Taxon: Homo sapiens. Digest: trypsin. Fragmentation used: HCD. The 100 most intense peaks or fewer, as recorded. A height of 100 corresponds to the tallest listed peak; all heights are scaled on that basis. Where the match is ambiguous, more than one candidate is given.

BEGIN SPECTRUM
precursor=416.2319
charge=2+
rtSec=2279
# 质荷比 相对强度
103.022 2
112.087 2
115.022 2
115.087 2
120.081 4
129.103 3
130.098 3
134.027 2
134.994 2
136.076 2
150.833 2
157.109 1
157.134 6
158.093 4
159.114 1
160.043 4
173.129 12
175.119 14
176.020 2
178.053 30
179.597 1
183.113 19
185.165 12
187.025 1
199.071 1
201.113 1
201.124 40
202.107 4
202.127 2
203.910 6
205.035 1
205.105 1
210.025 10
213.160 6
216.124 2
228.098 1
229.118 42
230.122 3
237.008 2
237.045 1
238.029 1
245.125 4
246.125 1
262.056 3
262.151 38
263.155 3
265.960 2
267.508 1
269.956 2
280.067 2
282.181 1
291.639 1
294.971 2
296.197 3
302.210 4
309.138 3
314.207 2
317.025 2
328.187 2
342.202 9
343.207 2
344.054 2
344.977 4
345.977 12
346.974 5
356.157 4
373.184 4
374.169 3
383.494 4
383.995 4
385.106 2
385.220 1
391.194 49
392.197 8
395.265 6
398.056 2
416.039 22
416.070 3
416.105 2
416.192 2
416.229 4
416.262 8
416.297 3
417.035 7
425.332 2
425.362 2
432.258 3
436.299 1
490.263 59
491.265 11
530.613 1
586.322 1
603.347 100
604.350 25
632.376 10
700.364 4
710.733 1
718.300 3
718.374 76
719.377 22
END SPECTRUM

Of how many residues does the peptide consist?
Peptide length = 7 residues.

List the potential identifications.
LDLVESR, probability 0.99

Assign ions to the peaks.
y1: 175.119
y2: 262.151
y3: 391.194
y4: 490.263
y5: 603.347
y6: 718.374
b2: 229.118
b3: 342.202
y1-H2O: 157.109
y1-NH3: 158.093
y2-NH3: 245.125
y3-H2O: 373.184
y3-NH3: 374.169
y5-NH3: 586.322
y6-H2O: 700.364
a2: 201.124
a3: 314.207
LV-CO internal: 185.165
LV internal: 213.160
DLV internal: 328.187
imm R-NH3: 112.087
a2 iso1: 202.127
b2 iso1: 230.122
y2 iso1: 263.155
b3 iso1: 343.207
y3 iso1: 392.197
y4 iso1: 491.265
y5 iso1: 604.350
y6 iso1: 719.377

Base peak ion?
m/z 603.347 is due to y5, that is, the last 5 residues (LVESR), charge 1+.

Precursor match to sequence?
The calculated m/z comes out at 416.2322, for an error of -0.6 ppm.

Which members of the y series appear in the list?
y1, y2, y3, y4, y5 and y6.